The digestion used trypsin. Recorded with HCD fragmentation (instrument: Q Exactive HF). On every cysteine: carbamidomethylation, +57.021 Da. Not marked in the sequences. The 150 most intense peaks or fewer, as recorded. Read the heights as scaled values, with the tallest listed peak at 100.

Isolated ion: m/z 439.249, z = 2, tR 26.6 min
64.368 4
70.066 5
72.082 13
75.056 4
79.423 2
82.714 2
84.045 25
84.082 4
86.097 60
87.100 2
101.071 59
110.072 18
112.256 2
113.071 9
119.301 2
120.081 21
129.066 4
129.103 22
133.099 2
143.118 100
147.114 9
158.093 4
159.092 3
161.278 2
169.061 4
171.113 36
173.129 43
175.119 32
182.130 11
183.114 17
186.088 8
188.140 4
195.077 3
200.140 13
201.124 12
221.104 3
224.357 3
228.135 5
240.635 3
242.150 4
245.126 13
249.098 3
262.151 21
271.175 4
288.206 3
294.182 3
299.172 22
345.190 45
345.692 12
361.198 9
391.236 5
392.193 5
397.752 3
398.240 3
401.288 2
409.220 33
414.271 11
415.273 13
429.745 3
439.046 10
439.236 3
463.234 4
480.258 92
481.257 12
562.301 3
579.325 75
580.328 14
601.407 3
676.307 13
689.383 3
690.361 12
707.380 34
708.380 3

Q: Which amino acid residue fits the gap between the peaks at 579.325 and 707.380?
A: The match is glutamine (Q): gap 128.055, residue mass 128.059.

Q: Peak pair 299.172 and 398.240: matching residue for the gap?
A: They sit 99.068 apart, and that matches valine (V) (residue mass 99.068).

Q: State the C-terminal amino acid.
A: Arginine, written R.

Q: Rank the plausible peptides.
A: GLQVAFSR
Probability correct: 0.99
Close rivals: none close

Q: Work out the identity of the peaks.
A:
- 72.082: Imm-V
- 84.045: Imm-Q-17
- 86.097: Imm-L/I
- 87.100: Imm-L/I 13C
- 101.071: Imm-Q
- 120.081: Imm-F
- 143.118: a2
- 158.093: y1-17
- 171.113: b2
- 175.119: y1
- 200.140: internal QV-28
- 228.135: internal QV
- 240.635: y4^2
- 242.150: internal LQ
- 245.126: y2-17
- 262.151: y2
- 271.175: a3
- 299.172: b3
- 345.190: y6-18^2
- 345.692: y6-18^2 13C
- 392.193: y3-17
- 398.240: b4
- 409.220: y3
- 463.234: y4-17
- 480.258: y4
- 481.257: y4 13C
- 562.301: y5-17
- 579.325: y5
- 580.328: y5 13C
- 690.361: y6-17
- 707.380: y6
- 708.380: y6 13C

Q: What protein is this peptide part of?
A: 2-isopropylmalate synthase (VDGE_03299, A0A444RY83), residues 415 to 422; it is shared, with other genes numbering 1.

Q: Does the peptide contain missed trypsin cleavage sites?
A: It has none.

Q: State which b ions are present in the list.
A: b2, b3 and b4.